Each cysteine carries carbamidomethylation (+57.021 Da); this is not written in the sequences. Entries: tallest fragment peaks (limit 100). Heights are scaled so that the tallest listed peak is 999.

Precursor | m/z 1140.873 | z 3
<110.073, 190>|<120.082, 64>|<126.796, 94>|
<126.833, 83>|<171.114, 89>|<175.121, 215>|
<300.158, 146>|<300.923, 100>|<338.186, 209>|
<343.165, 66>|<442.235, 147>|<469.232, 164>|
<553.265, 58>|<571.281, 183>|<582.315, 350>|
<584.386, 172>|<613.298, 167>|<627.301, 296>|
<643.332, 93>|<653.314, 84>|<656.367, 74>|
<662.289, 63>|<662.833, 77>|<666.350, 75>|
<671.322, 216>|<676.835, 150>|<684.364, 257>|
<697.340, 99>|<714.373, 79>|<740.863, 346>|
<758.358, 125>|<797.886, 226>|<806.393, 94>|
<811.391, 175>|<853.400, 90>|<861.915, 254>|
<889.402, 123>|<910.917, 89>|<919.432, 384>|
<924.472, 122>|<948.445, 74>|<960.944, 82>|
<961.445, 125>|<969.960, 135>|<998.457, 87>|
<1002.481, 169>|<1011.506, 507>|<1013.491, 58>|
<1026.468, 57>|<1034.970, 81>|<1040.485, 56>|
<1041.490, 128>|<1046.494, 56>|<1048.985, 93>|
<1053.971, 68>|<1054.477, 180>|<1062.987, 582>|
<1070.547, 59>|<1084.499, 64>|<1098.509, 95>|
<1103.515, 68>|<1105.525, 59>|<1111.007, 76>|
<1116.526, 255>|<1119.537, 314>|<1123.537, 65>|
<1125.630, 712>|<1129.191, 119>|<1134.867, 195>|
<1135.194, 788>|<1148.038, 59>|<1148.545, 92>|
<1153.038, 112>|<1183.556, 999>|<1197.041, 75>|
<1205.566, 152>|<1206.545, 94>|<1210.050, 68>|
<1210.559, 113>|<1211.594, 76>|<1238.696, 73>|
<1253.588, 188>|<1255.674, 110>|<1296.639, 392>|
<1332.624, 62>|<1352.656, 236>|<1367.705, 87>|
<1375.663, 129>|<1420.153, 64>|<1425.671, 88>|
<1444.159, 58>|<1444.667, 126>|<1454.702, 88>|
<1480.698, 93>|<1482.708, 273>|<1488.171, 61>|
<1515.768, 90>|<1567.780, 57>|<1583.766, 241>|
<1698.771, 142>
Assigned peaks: imm H 110.07 | imm F 120.08 | b2 171.11 | y1 175.12 | b3 300.16 | y2 338.19 | internal LND 343.17 | y3 469.23 | y4 582.32 | b11²⁺ 627.30 | a6 643.33 | b6-H2O 653.31 | b6 671.32 | b12²⁺ 676.84 | y5 697.34 | b13²⁺ 740.86 | b7 758.36 | b14²⁺ 797.89 | y6 811.39 | b15-NH3²⁺ 853.40 | b15²⁺ 861.92 | b8 889.40 | b16-NH3²⁺ 910.92 | b16²⁺ 919.43 | y7 924.47 | b17-H2O²⁺ 960.94 | b17-NH3²⁺ 961.45 | b17²⁺ 969.96 | b18²⁺ 998.46 | b9 1002.48 | y8 1011.51 | y18-NH3²⁺ 1026.47 | y18²⁺ 1034.97 | b19-H2O²⁺ 1053.97 | b19-NH3²⁺ 1054.48 | b19²⁺ 1062.99 | y19²⁺ 1084.50 | b10-H2O 1098.51 | b20-NH3²⁺ 1111.01 | b10 1116.53 | b20²⁺ 1119.54 | parent-H2O³⁺ 1134.87 | parent-NH3³⁺ 1135.19 | b21²⁺ 1148.04 | b21²⁺ isotope 1148.55 | y20²⁺ 1153.04 | y10 1183.56 | b22-NH3²⁺ 1197.04 | b22²⁺ 1205.57 | y21²⁺ 1210.05 | y21²⁺ isotope 1210.56 | b11 1253.59 | y11 1296.64 | b12 1352.66 | y24²⁺ 1375.66 | b26²⁺ 1420.15 | y12 1425.67 | y25²⁺ 1444.16 | y25²⁺ isotope 1444.67 | b13 1480.70 | y13 1482.71 | y14 1583.77 | y15 1698.77
ID: LGEFSHSMLNHVQNQDTGEIGDSLNDLMYR (high)
Share of listed intensity explained: 75%
Bonds covered: 27 of 29
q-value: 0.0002
Source protein: Toxic anion resistance protein (RAK27_16020, A0AAW9JZT9)
Position in protein: 93-122
Organism: Carnobacterium maltaromaticum
Precursor neutral mass: 3419.597 Da

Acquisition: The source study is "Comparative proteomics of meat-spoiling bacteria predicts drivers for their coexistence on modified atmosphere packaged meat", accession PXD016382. Sample conditions: material: bacterial cells; medium: meat simulation medium; time: exponential growth phase. Enzyme: trypsin. Tandem mass spectra were obtained on Q Exactive HF-X by means of HCD fragmentation.